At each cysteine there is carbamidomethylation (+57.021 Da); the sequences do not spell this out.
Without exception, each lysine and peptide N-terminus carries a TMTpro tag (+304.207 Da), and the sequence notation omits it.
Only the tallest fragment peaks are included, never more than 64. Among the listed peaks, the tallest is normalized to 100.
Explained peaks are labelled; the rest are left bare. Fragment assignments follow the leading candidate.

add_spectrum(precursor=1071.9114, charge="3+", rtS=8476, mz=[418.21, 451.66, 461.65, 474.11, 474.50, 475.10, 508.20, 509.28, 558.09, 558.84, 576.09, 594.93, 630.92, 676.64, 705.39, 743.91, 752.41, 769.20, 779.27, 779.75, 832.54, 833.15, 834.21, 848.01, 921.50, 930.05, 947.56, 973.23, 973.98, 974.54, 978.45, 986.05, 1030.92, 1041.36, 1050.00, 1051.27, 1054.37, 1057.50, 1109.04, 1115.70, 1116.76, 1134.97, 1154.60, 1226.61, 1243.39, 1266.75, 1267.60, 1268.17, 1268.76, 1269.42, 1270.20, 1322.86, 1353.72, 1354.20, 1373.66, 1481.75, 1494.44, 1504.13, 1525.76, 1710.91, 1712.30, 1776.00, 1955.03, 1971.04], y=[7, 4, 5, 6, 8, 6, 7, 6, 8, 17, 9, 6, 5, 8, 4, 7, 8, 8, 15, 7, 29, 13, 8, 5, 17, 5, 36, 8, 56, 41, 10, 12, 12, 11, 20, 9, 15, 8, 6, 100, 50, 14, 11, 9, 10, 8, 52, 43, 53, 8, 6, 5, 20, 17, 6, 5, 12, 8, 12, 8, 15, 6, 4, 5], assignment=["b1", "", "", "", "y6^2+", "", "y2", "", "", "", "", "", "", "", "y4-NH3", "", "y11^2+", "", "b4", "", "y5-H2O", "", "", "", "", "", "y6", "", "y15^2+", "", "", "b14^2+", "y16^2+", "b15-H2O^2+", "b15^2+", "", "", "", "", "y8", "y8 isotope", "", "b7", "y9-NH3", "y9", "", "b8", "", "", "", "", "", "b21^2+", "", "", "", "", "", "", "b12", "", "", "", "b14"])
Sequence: LLTFPDYLPCSVM(ox)LQPAPQDVGK, 0.85
Formula: C134[13C]14H235N29[15N]4O41S2; Share of listed intensity explained: 51%; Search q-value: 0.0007; Protein: S-arrestin (Sag, P20443); Position in protein: 120-142; Taxon: Mus musculus; Measured neutral mass: 3212.712 Da; Specificity: one end was not made by the enzyme; Residues whose order the peaks leave open: L2-F4, P5-Y7, P9-V12, M13-L14, P16-A17, P18-V21, G22-K23

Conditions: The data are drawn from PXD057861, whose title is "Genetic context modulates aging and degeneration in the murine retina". The sample analysed here came from Mus musculus. Conditions of this sample: material: retina; mixed conditions: nine mouse strains at 4, 12 and 18 months, both sexes, plus pooled carrier channel. Proteolysis was carried out with trypsin. MS/MS on Orbitrap Eclipse, fragmentation by CID. Fragment tolerance: 0.5 m/z.